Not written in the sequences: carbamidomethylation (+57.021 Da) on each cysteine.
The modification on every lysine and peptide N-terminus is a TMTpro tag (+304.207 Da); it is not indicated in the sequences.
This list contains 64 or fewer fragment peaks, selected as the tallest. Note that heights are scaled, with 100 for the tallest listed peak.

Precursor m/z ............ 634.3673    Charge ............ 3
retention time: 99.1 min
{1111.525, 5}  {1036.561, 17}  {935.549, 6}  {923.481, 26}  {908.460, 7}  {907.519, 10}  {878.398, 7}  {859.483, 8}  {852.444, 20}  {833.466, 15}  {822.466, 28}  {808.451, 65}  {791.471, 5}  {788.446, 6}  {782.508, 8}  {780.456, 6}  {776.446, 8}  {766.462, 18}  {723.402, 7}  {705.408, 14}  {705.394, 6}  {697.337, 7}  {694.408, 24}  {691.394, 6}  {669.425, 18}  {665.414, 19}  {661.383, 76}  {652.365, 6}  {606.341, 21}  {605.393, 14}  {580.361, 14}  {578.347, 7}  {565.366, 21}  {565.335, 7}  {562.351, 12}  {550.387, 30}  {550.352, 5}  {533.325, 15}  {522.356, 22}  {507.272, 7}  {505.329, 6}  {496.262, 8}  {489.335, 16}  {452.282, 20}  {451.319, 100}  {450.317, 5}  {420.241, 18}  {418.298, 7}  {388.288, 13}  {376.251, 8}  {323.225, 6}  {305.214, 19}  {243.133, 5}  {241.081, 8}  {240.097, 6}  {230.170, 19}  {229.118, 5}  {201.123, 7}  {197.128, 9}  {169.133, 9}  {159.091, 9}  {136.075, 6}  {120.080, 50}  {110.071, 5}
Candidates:
1) M(+15.99)ISAEAPVLFAK [0.90]
Theoretical neutral mass: 1900.0989 Da
Precursor error: -9.9 ppm
Explained intensity: 31%
Organism: Mus musculus
Order not shown by the fragments: M1-I2, P7-V8
Ion assignments: 451.319 is y1, 120.080 is immonium F, 923.481 is b6, 522.356 is y2, 852.444 is b5, 305.214 is whole tag, 669.425 is y3, 782.508 is y4, 859.483 is b6-CH4SO, 565.335 is b2, 723.402 is b4, 705.394 is b4-H2O, 505.329 is y2-NH3, 788.446 is b5-CH4SO, 652.365 is b3

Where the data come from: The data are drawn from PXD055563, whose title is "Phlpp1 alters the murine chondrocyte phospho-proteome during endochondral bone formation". Taxon: Mus musculus. Conditions of this sample: material: chondrocytes; extract: total protein (unenriched); fraction: 01. Digestion was done with trypsin. Which instrument? Orbitrap Fusion Lumos.